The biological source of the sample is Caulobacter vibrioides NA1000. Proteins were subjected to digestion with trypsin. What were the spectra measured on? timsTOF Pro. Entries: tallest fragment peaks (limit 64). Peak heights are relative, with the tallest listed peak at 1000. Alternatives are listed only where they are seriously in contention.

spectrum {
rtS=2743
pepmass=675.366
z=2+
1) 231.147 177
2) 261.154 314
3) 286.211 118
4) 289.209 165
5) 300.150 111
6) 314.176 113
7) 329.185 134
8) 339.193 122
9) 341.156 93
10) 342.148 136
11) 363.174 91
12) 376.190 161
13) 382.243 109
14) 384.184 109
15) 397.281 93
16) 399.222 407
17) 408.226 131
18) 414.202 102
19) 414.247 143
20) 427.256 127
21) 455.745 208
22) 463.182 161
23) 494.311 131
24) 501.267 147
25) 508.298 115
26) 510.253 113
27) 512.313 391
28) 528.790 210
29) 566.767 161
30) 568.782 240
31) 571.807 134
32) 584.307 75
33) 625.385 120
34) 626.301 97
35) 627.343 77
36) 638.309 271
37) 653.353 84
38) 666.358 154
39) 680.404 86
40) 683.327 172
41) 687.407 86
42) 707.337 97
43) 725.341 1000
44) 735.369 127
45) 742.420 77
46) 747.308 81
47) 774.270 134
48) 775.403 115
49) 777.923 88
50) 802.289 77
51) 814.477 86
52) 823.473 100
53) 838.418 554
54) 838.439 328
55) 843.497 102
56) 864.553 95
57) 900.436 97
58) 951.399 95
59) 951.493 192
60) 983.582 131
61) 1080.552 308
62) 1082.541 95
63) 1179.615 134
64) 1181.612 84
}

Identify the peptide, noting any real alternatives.
AVVELLSQFMGR
Reliability: 99%

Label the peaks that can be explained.
363.174 [y3], 399.222 [b4], 510.253 [y4], 512.313 [b5], 625.385 [b6], 638.309 [y5], 666.358 [parent-H2O++], 707.337 [y6-H2O], 725.341 [y6], 838.418 [y7], 951.493 [y8], 1080.552 [y9], 1179.615 [y10]

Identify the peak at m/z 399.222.
m/z 399.222 represents b4, namely the first 4 residues (AVVE), charge 1+.

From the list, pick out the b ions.
b4, b5 and b6.

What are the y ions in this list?
y3, y4, y5, y6, y7, y8, y9 and y10.